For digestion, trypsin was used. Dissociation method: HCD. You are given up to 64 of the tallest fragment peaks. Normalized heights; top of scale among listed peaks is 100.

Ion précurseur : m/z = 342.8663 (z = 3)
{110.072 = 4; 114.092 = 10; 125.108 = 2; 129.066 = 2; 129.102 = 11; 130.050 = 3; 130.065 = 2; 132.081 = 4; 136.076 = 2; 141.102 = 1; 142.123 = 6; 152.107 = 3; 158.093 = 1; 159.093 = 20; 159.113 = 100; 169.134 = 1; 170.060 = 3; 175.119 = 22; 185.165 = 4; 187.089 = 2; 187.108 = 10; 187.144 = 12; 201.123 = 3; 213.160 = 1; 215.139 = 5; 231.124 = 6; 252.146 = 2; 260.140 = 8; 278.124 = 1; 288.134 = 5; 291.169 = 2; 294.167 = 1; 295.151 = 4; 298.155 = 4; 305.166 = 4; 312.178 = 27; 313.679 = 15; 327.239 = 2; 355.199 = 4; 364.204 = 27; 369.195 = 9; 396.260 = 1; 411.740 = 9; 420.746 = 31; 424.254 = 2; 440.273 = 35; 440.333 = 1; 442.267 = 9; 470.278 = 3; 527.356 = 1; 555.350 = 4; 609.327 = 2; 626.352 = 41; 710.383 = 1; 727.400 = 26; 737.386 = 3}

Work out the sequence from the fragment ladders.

The precursor m/z of 342.8663 at charge 3+ translates to a neutral mass of 1025.577 Da.

y ladder as read from the C-terminus, with water plus a proton (19.018) as the base:
y1 175.119: +156.101 = R
y2 312.178: +137.059 = H
y3 440.273: +128.095 = K
y4 626.352: +186.079 = W
y5 727.400: +101.048 = T
End of the y ladder to MH+: 299.18 = a gap, left open

Reading, N- to C-terminus: <gap 299.18>TWKHR (unresolved stretches are given as masses).

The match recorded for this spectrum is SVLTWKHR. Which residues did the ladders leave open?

299.18: SVL, 299.185 by calculation
Its calculated mass is 1025.577 Da, and the precursor gives 1025.577.

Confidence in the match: 99%
Peak labels: 110.072 imm(H); 158.093 y1-17; 159.093 imm(W); 159.113 a2; 175.119 y1; 185.165 internal VL-28; 187.108 b2; 187.144 internal LT-28; 213.160 internal VL; 215.139 internal LT; 260.140 internal TW-28; 288.134 internal TW; 294.167 y2-18; 295.151 y2-17; 305.166 y4-17^2; 312.178 y2; 313.679 y4^2; 355.199 y5-18^2; 364.204 y5^2; 411.740 y6-18^2; 420.746 y6^2; 440.273 y3; 470.278 y7^2; 609.327 y4-17; 626.352 y4; 727.400 y5